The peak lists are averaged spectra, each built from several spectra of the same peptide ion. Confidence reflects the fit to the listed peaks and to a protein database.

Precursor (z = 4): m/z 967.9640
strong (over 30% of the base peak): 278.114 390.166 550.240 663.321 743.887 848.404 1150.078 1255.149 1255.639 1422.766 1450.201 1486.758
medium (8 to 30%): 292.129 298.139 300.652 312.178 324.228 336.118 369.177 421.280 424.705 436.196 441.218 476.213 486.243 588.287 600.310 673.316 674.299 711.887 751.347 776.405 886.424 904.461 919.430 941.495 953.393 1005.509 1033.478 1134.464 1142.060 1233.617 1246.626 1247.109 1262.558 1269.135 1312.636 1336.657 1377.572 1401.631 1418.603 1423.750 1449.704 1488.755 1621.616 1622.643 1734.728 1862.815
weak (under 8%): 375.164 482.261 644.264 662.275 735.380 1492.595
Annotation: 312.178 [y2 +HR], 441.218 [y3 +E], 588.287 [y4 +F], 751.347 [y5 +Y], 848.404 [y6 +P], 424.705 [y6(2+)], 919.430 [y7 +A], 1033.478 [y8 +N], 1262.558 [y10 +ND], 1377.572 [y11 +D], 1492.595 [y12 +D], 1621.616 [y13 +E], 1734.728 [y14 +I], 1862.815 [y15 +K], 1150.078 [y19(2+)], 1255.149 [y21(2+) +PL], 1336.657 [y22(2+) +Y], 1449.704 [y24(2+) +PE], 292.129 [b3 +GYA], 1246.626 [b23(2+)], 375.164 [b4-18], 476.213 [b5-18], 662.275 [b7-18], 953.393 [b10-18], 298.139 [int(APE)], 324.228 [int(LPL)], 336.118 [int(DGY)], 390.166 [int(PEY)], 421.280 [int(PLPL)], 674.299 [int(PYFEH)], 1247.109 [b23(2+)+i], 1255.639 [y21(2+)+i], 1450.201 [y24(2+)+i], 1622.643 [y13+i]
Proposed peptide: GYATTADGYAPEYPLPLIIKIEDDNDNAPYFEHR
Probability: 0.99
Mods: none | Chemical formula: C176H254N42O57 | Share of listed intensity explained: 54%

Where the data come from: Organism(s): Homo sapiens. The peptide ions were fragmented by HCD.